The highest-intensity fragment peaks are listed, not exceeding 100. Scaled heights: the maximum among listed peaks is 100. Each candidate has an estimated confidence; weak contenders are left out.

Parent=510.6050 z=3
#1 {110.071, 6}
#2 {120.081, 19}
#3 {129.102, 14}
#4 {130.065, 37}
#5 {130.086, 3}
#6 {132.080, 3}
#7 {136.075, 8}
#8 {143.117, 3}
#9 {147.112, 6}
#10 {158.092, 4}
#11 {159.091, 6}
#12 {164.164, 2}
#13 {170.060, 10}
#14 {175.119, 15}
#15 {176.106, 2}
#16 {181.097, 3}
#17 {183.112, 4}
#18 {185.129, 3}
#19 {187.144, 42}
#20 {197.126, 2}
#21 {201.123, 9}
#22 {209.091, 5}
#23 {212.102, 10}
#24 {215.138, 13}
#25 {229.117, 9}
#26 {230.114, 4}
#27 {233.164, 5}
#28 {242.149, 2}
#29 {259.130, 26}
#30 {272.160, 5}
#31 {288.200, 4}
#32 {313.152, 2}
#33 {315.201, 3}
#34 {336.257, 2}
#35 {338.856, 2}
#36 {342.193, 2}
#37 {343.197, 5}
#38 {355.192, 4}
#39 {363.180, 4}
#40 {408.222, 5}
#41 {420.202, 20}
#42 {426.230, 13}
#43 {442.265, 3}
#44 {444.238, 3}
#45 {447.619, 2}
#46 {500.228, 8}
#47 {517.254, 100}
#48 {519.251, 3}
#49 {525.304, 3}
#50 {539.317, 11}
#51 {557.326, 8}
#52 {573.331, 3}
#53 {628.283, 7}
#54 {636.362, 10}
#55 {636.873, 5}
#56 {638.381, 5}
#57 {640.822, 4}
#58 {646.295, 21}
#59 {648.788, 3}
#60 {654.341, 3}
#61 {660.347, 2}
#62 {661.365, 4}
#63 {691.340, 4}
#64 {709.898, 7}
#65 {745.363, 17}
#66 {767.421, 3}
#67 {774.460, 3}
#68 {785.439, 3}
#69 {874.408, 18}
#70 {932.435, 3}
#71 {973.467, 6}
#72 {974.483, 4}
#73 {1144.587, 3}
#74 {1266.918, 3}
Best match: TIASALVEVEPGGMR, probability 99%
Modifications: none | Formula: C65H112N18O22S | Intensity explained: 64% | Source protein: Oxalate decarboxylase (BATR1942_14555, A0ABN3ZFJ5) | Position in protein: 256-270
Labelled peaks: y1-NH3 = 158.092 | y1 = 175.119 | int. IA = 185.129 | a2 = 187.144 | b2-H2O = 197.126 | int. VE-CO = 201.123 | int. PGG = 212.102 | b2 = 215.138 | int. VE = 229.117 | int. ASA = 230.114 | y5²⁺ = 259.130 | int. IAS = 272.160 | int. IASA = 343.197 | b4-H2O = 355.192 | y3 = 363.180 | y4 = 420.202 | b5-H2O = 426.230 | b5 = 444.238 | y5-NH3 = 500.228 | y5 = 517.254 | b6-H2O = 539.317 | b6 = 557.326 | y6-H2O = 628.283 | b7-H2O = 638.381 | y6 = 646.295 | y7 = 745.363 | b8-H2O = 767.421 | b8 = 785.439 | y8 = 874.408 | y9 = 973.467

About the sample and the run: Organism(s): Bacillus atrophaeus ATCC 9372. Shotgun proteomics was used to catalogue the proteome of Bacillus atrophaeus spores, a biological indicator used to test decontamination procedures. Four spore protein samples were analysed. Spore proteins briefly migrated on SDS-PAGE, excised as a single band, trypsin digested, and analysed by LC-MS/MS on a Q Exactive HF. Recorded for this sample: strain: ATCC 9372; material: spores; extract: SDS-PAGE single band, trypsin digest. Proteins were cut into peptides with trypsin. Mass spectrometer used: Q Exactive HF.